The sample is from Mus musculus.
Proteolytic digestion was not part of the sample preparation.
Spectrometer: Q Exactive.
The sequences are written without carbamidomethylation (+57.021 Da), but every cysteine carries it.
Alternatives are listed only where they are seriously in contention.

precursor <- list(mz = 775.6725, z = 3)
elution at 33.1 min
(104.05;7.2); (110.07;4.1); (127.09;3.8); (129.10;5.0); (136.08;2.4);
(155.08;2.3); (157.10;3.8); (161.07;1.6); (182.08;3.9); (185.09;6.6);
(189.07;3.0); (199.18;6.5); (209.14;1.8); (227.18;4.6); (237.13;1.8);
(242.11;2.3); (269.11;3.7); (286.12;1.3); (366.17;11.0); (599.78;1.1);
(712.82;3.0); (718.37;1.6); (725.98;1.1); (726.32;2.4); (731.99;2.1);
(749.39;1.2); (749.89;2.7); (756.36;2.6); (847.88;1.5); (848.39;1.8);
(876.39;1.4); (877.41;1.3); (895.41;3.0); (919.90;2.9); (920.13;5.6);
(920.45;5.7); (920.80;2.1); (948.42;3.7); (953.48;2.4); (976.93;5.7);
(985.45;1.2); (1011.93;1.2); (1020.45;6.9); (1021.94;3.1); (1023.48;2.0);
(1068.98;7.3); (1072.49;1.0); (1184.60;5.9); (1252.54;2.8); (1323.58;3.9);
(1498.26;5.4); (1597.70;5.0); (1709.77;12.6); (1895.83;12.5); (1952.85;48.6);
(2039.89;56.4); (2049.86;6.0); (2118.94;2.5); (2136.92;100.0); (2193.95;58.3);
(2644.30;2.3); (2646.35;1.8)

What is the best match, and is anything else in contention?
MGPSGGEGVEPERREAQDSSSY [secure]

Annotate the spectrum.
- imm. M, 104.05
- internal GP-CO, 127.09
- internal GV-CO, 129.10
- imm. Y, 136.08
- internal GP, 155.08
- internal GV, 157.10
- a2, 161.07
- y1, 182.08
- internal PS, 185.09
- b2, 189.07
- internal GPS, 242.11
- y2, 269.11
- b3, 286.12
- y10(2+), 599.78
- y12(2+), 712.82
- y21(3+), 731.99
- y16(2+), 919.90
- y17(2+), 948.42
- y18(2+), 976.93
- b19(2+), 985.45
- y19-NH3(2+), 1011.93
- y19(2+), 1020.45
- y20(2+), 1068.98
- y15, 1709.77
- y17, 1895.83
- y18, 1952.85
- y19, 2039.89
- y20-H2O, 2118.94
- y20, 2136.92
- y21, 2193.95